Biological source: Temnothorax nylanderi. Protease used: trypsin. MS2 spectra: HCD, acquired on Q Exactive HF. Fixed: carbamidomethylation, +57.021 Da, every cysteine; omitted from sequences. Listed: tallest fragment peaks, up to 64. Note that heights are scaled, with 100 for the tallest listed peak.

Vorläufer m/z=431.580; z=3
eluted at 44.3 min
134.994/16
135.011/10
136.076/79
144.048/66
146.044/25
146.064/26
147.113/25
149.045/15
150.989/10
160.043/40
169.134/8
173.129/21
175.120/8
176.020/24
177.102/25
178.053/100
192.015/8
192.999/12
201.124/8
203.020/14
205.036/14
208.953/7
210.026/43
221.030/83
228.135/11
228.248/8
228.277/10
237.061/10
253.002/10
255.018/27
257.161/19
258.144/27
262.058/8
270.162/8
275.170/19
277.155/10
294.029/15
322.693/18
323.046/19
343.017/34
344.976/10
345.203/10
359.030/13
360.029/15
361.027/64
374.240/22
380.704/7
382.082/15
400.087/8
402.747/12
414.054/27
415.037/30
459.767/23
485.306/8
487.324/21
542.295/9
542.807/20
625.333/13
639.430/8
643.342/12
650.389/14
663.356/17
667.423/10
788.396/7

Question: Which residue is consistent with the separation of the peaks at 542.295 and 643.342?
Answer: Difference 101.047, in line with threonine (T) (residue mass 101.048).

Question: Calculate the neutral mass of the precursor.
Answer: Take the m/z, subtract 1.00728, multiply what remains by 3, and you get 1291.718 Da.

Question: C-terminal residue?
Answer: Lysine (K).

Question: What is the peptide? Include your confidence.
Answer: KLGADGTYLVQK
Confidence: near certain, 99%

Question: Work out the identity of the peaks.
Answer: 136.076 (immonium Y), 258.144 (y_2-NH3), 147.113 (y_1), 374.240 (y_3), 487.324 (y_4), 257.161 (y_2-H2O), 275.170 (y_2), 650.389 (y_5), 625.333 (b_7-H2O), 643.342 (b_7), 542.295 (b_6), 788.396 (b_8-H2O)

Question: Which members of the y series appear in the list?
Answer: y1, y2, y3, y4 and y5.

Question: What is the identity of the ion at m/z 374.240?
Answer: The ion y_3 gives the peak at m/z 374.240; it corresponds to the last 3 residues (VQK), charge 1+.

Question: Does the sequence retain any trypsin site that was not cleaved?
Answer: Missed cleavage count: 1; located after K1.

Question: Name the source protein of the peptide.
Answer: Sorbitol dehydrogenase (LOC112460982, A0A6J1QHD1, Temnothorax curvispinosus), residues 94 to 105.